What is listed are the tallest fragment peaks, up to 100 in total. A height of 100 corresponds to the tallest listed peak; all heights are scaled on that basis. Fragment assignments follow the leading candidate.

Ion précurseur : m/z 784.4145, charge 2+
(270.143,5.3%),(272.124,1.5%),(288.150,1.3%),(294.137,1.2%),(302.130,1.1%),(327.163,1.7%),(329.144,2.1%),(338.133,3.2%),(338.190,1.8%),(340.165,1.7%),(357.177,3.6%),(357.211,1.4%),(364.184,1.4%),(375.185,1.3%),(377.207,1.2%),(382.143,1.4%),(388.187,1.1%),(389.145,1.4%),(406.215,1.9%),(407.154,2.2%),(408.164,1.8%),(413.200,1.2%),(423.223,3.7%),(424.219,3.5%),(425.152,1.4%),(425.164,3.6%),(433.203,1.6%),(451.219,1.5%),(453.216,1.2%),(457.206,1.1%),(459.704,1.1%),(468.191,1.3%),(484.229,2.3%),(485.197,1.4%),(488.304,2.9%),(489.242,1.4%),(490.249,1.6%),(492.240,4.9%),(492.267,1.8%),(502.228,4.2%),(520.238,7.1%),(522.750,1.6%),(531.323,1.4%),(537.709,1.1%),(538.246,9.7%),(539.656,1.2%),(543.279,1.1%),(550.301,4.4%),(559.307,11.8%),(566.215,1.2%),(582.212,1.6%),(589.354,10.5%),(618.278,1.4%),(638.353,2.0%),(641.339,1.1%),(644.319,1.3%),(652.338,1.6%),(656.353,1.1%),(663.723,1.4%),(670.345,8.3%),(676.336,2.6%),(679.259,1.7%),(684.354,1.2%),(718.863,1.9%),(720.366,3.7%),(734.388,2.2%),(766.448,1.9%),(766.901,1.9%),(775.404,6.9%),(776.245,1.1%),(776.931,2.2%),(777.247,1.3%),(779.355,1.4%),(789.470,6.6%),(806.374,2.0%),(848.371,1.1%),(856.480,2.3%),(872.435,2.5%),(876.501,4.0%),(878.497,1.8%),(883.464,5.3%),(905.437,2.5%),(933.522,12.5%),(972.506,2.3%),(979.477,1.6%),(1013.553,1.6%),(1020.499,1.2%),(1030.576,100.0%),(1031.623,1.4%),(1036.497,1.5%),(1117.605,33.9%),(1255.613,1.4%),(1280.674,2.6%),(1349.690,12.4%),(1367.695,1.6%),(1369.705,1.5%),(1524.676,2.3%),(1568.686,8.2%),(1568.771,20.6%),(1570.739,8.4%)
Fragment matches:
mz,ion
488.304,y4
589.354,y5
789.470,y7
876.501,y8
933.522,y9
1030.576,y10
1117.605,y11
559.307,y11(2+)
1280.674,y12
1367.695,y13
684.354,y13(2+)
451.219,b4
538.246,b5
779.355,b8
979.477,b10
357.211,y3-H2O
1013.553,y10-NH3
550.301,y11-H2O(2+)
1349.690,y13-H2O
718.863,y14-H2O(2+)
270.143,b3-H2O
433.203,b4-H2O
520.238,b5-H2O
848.371,b9-H2O
423.223,a4
775.404,p-H2O(2+)
329.144,int SPGS
338.133,int SSY
425.164,int SSYS
543.279,int PGSSIT
Interpretation: LSSYSPGSSITLEVK
Assignment confidence: confident
Modifications: none | Molecular formula: C69H114N16O25 | Calculated mass: 1566.8141 Da | Precursor mass error: +0.2 ppm | Backbone bonds with an ion: 9 of 14 | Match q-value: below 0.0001 | From protein: Complement C3-like (LOC113065133, A0A6P6M5W1) | Measured neutral mass: 1566.814 Da

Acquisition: The protease here was trypsin. Instrument | timsTOF Pro.